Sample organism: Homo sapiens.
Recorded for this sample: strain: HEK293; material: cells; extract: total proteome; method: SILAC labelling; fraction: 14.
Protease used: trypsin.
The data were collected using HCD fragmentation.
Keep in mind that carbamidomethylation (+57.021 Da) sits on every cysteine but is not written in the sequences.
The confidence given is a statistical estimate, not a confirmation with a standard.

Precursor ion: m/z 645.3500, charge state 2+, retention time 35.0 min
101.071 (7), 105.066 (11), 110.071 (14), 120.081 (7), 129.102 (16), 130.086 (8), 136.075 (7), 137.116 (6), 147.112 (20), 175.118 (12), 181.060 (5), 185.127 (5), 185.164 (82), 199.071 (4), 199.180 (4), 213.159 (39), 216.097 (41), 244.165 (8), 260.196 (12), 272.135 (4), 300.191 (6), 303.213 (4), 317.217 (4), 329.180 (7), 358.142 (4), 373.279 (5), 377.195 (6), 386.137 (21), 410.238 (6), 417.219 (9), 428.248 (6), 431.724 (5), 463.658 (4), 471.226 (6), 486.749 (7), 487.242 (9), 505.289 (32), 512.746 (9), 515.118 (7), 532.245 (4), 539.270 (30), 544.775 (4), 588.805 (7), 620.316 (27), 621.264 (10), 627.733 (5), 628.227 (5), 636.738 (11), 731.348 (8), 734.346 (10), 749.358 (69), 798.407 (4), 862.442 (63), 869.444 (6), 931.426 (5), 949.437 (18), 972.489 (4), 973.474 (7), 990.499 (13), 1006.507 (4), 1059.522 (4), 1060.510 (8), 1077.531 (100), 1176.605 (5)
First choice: LVSQIEDAMRK
Match probability: 90%
Modifications: none; Calculated monoisotopic mass: 1288.6809 Da; Mass error: +3.5 ppm; Explained intensity: 71%; Protein match: Mediator of RNA polymerase II transcription subunit 15 (MED15, Q96RN5); Protein positions: 19-29; Organism: Homo sapiens; Observed mass: 1288.685 Da; Residues whose order the peaks leave open: A8-M9
Peak identities: 101.071 = imm Q, 129.102 = y1-H2O+, 130.086 = y1-NH3+, 147.112 = y1+, 185.164 = a2+, 213.159 = b2+, 216.097 = internal-SQ, 300.191 = b3+, 303.213 = y2+, 329.180 = internal-SQI, 410.238 = b4-H2O+, 428.248 = b4+, 431.724 = y7++, 486.749 = y8-H2O++, 487.242 = y8-NH3++, 505.289 = y4+, 539.270 = y9++, 588.805 = y10++, 620.316 = y5+, 731.348 = y6-H2O+, 749.358 = y6+, 862.442 = y7+, 972.489 = y8-H2O+, 973.474 = y8-NH3+, 990.499 = y8+, 1059.522 = y9-H2O+, 1060.510 = y9-NH3+, 1077.531 = y9+, 1176.605 = y10+